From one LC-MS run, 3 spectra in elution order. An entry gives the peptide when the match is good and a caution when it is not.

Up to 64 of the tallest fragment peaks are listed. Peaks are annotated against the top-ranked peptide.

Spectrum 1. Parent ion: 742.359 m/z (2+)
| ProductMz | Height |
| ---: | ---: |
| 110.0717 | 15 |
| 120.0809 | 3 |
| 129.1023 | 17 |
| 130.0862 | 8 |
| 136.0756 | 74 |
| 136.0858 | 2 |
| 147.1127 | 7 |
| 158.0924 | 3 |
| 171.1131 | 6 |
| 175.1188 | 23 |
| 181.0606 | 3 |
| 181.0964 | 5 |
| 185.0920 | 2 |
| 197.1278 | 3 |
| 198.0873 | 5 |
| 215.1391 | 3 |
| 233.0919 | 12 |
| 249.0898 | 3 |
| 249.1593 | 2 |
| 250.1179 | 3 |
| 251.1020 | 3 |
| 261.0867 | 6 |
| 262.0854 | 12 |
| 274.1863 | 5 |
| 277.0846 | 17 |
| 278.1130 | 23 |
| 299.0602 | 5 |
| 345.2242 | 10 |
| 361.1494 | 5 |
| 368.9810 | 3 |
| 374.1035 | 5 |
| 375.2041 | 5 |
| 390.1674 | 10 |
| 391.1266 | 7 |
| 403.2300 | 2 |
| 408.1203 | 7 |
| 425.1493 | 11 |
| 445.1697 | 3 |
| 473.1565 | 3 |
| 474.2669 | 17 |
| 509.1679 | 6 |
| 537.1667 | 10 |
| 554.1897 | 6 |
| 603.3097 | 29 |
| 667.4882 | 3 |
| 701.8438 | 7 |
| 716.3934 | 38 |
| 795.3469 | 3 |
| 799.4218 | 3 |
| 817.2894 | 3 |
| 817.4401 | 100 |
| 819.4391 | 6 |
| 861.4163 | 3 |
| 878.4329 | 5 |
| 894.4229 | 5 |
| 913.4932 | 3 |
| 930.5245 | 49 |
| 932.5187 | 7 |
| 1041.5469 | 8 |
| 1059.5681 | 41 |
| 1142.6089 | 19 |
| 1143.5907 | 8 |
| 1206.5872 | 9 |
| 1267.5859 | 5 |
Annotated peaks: nothing assigned
Suggested sequence: unidentified
Measured neutral mass: 1482.703 Da

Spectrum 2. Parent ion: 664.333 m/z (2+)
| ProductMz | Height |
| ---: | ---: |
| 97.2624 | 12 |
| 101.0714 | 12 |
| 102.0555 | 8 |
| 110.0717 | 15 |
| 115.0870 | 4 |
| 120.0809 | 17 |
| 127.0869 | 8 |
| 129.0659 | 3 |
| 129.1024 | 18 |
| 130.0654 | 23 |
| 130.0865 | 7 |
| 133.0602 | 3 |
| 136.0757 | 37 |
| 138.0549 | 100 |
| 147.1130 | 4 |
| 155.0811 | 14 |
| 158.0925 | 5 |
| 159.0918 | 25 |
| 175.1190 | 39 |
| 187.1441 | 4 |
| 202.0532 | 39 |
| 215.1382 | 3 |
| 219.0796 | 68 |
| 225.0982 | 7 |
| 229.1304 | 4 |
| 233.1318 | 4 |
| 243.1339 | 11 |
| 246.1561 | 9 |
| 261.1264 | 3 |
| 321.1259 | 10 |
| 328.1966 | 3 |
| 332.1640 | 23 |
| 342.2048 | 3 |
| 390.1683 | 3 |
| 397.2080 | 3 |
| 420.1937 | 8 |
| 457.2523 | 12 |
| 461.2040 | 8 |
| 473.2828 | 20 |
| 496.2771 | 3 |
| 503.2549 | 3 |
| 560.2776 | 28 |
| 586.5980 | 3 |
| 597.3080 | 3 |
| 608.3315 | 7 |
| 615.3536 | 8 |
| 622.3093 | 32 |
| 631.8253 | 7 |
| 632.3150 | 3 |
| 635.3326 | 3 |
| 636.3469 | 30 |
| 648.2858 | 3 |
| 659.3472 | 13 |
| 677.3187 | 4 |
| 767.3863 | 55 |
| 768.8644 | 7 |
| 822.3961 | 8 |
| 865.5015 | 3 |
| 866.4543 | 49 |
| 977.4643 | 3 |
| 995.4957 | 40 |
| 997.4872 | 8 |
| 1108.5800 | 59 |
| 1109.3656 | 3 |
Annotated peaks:
| m/z | ion |
|---|---|
| 219.0796 | b2+ |
| 1108.5800 | y10+ |
| 767.3863 | y7+ |
| 866.4543 | y8+ |
| 995.4957 | y9+ |
| 175.1190 | y1+ |
| 136.0757 | imm(Y) |
| 636.3469 | y6+ |
| 560.2776 | b5+ |
| 332.1640 | b3+ |
| 473.2828 | y5+ |
| 155.0811 | b2-CH4SO+ |
| 101.0714 | internal GA-CO |
| 243.1339 | internal LE |
| 461.2040 | b4+ |
| 102.0555 | imm(E) |
| 158.0925 | y1-NH3+ |
| 233.1318 | internal M(ox)L-CO |
| 328.1966 | y3-NH3+ |
| 261.1264 | internal M(ox)L |
| 496.2771 | b5-CH4SO+ |
| 215.1382 | internal LE-CO |
| 390.1683 | internal M(ox)LE |
| 397.2080 | b4-CH4SO+ |
| 342.2048 | internal LEV |
| 129.0659 | internal GA |
Suggested sequence: AM(ox)LEVMYGAGLR selected as M+1
Match probability: 99%
Backbone bonds with an ion: 7 of 11; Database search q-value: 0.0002; Measured neutral mass: 1326.651 Da (M+1 peak); Order not fixed by the main ion series: A1-M2, G8-L11

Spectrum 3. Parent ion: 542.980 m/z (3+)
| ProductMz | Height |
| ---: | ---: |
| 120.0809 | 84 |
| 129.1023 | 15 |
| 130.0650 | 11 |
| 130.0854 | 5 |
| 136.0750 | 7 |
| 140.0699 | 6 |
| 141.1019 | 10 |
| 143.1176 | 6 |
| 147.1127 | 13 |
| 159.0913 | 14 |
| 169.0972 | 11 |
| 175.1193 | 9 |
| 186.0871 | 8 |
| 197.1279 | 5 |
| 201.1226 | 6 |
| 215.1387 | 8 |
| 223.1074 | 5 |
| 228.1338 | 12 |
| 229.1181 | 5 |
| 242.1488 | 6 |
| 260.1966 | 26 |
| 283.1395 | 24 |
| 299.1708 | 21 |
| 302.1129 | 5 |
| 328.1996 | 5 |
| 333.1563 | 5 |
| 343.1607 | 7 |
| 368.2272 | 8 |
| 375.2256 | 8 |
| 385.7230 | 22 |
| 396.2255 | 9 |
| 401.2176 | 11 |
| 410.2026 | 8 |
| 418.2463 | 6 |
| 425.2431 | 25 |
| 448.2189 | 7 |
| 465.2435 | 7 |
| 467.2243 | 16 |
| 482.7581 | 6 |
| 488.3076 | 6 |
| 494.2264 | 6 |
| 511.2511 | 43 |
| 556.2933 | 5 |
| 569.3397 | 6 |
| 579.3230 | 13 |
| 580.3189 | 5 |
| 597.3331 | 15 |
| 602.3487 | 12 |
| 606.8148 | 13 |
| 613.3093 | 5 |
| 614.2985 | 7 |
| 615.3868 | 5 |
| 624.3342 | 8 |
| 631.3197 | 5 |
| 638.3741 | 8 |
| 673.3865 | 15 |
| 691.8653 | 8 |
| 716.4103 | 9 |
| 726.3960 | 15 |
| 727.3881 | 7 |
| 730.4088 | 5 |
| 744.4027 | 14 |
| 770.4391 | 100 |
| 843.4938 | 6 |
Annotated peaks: nothing assigned
Suggested sequence: no peptide assigned
Measured neutral mass: 1625.918 Da

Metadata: Protein digestion was performed with trypsin. The peptide ions were fragmented by HCD.